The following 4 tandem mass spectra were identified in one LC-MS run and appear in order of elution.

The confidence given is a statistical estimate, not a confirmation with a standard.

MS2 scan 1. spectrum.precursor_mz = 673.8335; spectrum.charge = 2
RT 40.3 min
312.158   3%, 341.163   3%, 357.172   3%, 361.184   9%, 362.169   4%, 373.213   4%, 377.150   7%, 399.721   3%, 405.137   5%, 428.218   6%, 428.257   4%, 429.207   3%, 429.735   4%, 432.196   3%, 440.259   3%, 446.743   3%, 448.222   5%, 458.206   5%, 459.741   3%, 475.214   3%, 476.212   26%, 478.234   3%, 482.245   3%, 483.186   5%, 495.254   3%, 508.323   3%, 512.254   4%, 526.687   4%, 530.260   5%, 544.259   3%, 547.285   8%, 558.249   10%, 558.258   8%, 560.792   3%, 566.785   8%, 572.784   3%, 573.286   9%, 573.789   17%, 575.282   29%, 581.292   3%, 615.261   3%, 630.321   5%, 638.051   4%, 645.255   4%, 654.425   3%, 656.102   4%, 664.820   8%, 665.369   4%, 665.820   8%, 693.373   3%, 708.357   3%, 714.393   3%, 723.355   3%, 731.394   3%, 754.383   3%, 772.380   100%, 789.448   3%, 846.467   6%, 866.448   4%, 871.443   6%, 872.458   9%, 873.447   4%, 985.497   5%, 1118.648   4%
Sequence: VDFNVPLDENGK, 90%
Explained intensity: 49%
Interpreted peaks: 772.380 = y_7 | 871.443 = y_8 | 985.497 = y_9 | 566.785 = y_10²⁺ | 362.169 = b_3 | 476.212 = b_4 | 575.282 = b_5 | 429.207 = y_4-H2O | 458.206 = b_4-H2O | 558.258 = b_5-NH3 | 547.285 = a_5 | 664.820 = prec-H2O²⁺ | 361.184 = int. FNV

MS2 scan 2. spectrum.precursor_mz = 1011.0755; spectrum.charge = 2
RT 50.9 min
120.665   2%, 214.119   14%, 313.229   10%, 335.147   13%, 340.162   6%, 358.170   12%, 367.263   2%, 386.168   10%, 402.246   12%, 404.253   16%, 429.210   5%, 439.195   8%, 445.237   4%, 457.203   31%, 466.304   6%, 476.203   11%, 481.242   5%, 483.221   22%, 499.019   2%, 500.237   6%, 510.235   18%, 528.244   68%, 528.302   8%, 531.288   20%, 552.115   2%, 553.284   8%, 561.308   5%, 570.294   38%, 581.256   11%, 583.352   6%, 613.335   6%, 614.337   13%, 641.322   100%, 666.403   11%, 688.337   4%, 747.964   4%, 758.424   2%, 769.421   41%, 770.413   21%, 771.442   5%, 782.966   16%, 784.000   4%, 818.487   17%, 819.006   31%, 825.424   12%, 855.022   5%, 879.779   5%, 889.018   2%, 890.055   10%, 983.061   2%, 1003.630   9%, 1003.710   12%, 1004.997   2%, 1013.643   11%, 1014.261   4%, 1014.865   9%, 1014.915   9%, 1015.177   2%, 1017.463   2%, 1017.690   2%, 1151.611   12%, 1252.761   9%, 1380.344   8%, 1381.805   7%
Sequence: AGDAAAALKPGEVLLLENLR, 90%
Explained intensity: 48%
Interpreted peaks: 402.246 = y_3 | 531.288 = y_4 | 782.966 = y_14²⁺ | 818.487 = y_15²⁺ | 386.168 = b_5 | 457.203 = b_6 | 528.244 = b_7 | 641.322 = b_8 | 769.421 = b_9 | 1151.611 = b_13 | 439.195 = b_6-H2O | 510.235 = b_7-H2O | 358.170 = a_5 | 429.210 = a_6 | 214.119 = int. AAA

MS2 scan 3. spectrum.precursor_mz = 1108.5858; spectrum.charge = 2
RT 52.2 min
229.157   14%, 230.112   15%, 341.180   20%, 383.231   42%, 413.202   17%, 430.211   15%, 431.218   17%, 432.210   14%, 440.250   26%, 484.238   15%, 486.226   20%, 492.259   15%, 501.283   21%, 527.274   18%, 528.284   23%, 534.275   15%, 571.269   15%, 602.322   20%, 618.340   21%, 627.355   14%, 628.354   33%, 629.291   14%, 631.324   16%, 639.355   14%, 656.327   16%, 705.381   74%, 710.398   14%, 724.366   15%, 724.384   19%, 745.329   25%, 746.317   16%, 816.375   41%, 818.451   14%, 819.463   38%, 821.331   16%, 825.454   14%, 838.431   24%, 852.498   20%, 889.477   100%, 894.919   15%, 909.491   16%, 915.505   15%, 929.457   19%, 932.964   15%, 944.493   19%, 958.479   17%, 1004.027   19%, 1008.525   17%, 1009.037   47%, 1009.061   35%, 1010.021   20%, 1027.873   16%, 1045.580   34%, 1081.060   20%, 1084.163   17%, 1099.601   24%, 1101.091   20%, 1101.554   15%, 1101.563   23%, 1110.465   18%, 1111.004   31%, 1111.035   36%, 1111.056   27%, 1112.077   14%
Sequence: TVETAGADALEINILSLQTEK, 90%
Explained intensity: 23%
Interpreted peaks: 618.340 = y_5 | 705.381 = y_6 | 818.451 = y_7 | 1045.580 = y_9 | 1008.525 = y_19²⁺ | 431.218 = b_4 | 745.329 = b_8 | 816.375 = b_9 | 929.457 = b_10 | 413.202 = b_4-H2O | 484.238 = b_5-H2O | 1099.601 = prec-H2O²⁺ | 230.112 = int. TAG

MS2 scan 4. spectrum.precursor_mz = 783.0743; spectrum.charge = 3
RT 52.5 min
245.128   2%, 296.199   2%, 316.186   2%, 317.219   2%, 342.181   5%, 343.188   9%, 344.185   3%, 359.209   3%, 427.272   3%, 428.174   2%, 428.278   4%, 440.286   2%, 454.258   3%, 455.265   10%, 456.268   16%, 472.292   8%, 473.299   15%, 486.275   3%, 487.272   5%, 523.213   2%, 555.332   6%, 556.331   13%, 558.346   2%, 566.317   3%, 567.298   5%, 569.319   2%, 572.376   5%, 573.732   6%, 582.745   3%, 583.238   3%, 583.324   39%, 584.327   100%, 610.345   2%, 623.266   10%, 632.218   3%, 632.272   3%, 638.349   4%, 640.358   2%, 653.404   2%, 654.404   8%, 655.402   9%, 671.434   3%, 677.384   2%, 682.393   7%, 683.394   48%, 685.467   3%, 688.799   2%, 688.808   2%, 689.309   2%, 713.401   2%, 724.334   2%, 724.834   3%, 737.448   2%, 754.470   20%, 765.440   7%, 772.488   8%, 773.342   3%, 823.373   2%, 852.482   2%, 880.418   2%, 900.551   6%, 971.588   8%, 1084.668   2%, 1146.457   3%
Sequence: TGDDAGDGTTTATVLAQSIVGVGLK, 90%
Explained intensity: 16%
Interpreted peaks: 317.219 = y_3 | 473.299 = y_5 | 572.376 = y_6 | 685.467 = y_7 | 772.488 = y_8 | 900.551 = y_9 | 971.588 = y_10 | 1084.668 = y_11 | 632.218 = b_7 | 754.470 = y_8-H2O | 1146.457 = b_13-H2O

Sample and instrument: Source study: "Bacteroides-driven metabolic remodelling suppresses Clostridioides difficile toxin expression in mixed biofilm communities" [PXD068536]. Material from Phocaeicola dorei CL02T00C15 was analysed. Protease used: trypsin. The instrument was timsTOF Pro.